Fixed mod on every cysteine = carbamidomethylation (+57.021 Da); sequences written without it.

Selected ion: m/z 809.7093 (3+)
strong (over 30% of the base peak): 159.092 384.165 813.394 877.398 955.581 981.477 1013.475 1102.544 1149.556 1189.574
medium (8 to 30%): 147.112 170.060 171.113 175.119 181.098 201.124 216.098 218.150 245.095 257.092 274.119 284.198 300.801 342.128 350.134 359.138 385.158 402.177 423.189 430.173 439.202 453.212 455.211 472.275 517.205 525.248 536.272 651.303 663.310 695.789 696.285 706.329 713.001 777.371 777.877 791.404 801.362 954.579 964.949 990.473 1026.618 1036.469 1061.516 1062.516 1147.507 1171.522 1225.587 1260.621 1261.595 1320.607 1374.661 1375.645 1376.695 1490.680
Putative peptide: WSQPPTCLHACVIPEDIM[Oxidation]EK
Match probability: 0.99
Monoisotopic mass: 2426.1069 Da; Matched intensity: 45%
Interpreted peaks: {"147.11": "y1+ +K", "423.19": "y3+ +M[Oxidation]E", "536.27": "y4+ +I", "651.30": "y5+ +D", "877.40": "y7+ +PE", "439.20": "y7++", "990.47": "y8+ +I", "1320.61": "y11+ +ACV", "964.95": "y16++", "1013.48": "y17++ +P", "274.12": "b2+ +WS", "402.18": "b3+ +Q", "472.28": "y4-CH4SO+", "813.39": "y7-CH4SO+", "777.37": "y13-NH3++", "981.48": "y17-CH4SO++", "384.17": "b3-H2O+", "342.13": "int. PED", "455.21": "int. IPED", "706.33": "int. PPTCLH", "159.09": "imm W"}
Probable co-eluting peptide: M[Oxidation]PNASPEELADMVAK, charge 2, m/z 809.88; its peaks: y2+ 218.15, b2+ 245.10, b3+ 359.14, b4+ 430.17, b5+ 517.21, y10+ 1102.54, y11+ 1189.57, y12+ 1260.62, y13+ 1374.66

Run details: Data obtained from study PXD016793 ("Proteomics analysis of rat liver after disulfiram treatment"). Biological source: Rattus norvegicus. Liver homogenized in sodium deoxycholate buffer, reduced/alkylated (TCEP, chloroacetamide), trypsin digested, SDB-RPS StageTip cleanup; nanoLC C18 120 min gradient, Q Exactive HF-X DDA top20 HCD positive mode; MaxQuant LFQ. The sample: strain: Sprague-Dawley; material: liver; treatment: disulfiram; dose: 100 mg/kg body weight; medium: standard diet; time: 12 weeks. The protein sample was treated with trypsin for digestion. MS2 fragmentation method: HCD.